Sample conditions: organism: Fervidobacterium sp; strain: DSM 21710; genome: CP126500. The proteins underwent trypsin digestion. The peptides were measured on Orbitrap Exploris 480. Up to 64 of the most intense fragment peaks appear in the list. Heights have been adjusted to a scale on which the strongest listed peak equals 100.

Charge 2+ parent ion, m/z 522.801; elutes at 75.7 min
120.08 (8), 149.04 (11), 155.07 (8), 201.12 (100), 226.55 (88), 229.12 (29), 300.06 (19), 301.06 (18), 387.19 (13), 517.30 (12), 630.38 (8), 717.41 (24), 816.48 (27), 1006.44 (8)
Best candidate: DIVSLLQEK - 0.99
Chemical formula: C46H81N11O16
Backbone bonds with an ion: 3 of 8
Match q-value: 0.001
Protein match: Acyl carrier protein (acpP, A0A7V4KDQ6)
Precursor neutral mass: 1043.587 Da
Marked peaks: 517.30 (y4) | 717.41 (y6) | 816.48 (y7) | 229.12 (b2) | 387.19 (y3-NH3) | 201.12 (a2)